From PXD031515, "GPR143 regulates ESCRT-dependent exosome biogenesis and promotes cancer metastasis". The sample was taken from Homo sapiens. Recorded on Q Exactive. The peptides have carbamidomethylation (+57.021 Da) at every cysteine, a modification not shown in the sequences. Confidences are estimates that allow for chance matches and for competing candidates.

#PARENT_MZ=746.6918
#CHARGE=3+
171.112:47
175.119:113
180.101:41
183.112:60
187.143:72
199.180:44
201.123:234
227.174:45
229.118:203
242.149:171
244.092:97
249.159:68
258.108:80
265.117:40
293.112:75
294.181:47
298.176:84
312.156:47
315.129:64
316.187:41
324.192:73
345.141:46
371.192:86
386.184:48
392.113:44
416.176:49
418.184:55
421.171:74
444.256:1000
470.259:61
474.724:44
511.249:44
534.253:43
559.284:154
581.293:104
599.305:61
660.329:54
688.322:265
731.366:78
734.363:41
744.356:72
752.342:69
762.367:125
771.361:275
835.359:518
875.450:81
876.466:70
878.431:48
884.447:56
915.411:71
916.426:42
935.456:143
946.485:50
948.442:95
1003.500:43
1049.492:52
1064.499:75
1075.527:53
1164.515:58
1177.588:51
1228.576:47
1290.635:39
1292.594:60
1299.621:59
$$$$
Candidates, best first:
#1 EVLQEYIAGADTIM(ox)EDPATR - 99%
Modified residues: oxidation on M14; Calculated mass: 2237.0522 Da; Intensity explained: 77%; Protein match: TATA-binding protein-associated factor 172 (BTAF1, O14981); Protein positions: 651-670; Protein's organism: Homo sapiens; Observed mass: 2237.054 Da; Order not fixed by the main ion series: E1-V2, L3-Q4, P17-T19
Assignments: 175.12 = y1, 201.12 = a2, 229.12 = b2, 242.15 = internal LQ, 244.09 = internal GAD, 258.11 = internal QE, 265.12 = internal EY-CO, 293.11 = internal EY, 315.13 = internal AGAD, 324.19 = b3-H2O, 345.14 = internal GADT, 371.19 = internal LQE, 386.18 = y7-CH4SO^2, 392.11 = internal M(ox)ED, 418.18 = y7^2, 421.17 = internal QEY, 444.26 = y4, 470.26 = b4, 474.72 = y8^2, 534.25 = internal LQEY, 559.28 = y5, 581.29 = b5-H2O, 599.31 = b5, 688.32 = y6, 734.36 = a6, 744.36 = b6-H2O, 762.37 = b6, 771.36 = y7-CH4SO, 835.36 = y7, 875.45 = b7, 876.47 = b7 isotope, 884.45 = y8-CH4SO, 946.49 = b8, 948.44 = y8, 1003.50 = b9, 1049.49 = y9, 1164.52 = y10, 1228.58 = y12-CH4SO, 1299.62 = y13-CH4SO